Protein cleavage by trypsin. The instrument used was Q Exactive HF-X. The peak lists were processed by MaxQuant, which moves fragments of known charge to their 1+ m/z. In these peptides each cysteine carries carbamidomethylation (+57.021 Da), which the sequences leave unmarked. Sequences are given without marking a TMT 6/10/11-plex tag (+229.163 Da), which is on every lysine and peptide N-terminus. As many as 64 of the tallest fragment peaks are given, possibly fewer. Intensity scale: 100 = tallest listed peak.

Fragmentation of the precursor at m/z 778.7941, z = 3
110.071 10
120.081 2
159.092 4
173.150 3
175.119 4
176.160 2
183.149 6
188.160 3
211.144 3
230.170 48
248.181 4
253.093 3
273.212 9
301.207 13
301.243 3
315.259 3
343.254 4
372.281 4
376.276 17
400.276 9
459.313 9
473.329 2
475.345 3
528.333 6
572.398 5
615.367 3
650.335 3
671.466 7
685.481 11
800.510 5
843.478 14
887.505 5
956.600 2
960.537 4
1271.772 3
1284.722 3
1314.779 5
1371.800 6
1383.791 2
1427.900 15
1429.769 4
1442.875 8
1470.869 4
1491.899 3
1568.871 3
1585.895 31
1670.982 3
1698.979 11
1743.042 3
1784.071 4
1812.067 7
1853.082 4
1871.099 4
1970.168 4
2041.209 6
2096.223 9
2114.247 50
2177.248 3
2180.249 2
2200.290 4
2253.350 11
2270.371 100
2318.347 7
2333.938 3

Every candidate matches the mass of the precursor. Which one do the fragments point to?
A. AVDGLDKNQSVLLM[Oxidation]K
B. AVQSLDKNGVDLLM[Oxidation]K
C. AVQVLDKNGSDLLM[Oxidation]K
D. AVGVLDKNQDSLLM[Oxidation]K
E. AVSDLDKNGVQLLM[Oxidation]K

B fits best. The b and y ion matches total 6 for A, 13 for B, 8 for C, 6 for D and 6 for E.

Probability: 0.99
Fragment assignments: 230.170 = intact tag, 1585.895 = b11, 376.276 = y1, 1427.900 = y9-CH4SO, 843.478 = b6, 301.207 = b1, 685.481 = y4-CH4SO, 1698.979 = b12, 459.313 = y2-CH4SO, 400.276 = b2, 273.212 = a1, 1442.875 = a10, 1812.067 = b13, 1371.800 = b9, 528.333 = b3, 572.398 = y3-CH4SO, 1314.779 = b8, 800.510 = y5-CH4SO, 1470.869 = b10, 1871.099 = y13-CH4SO, 372.281 = a2, 1784.071 = a13, 1970.168 = y14-CH4SO, 615.367 = b4, 1743.042 = y12-CH4SO, 1568.871 = b11-NH3, 1491.899 = y9, 1670.982 = a12, 956.600 = y7-CH4SO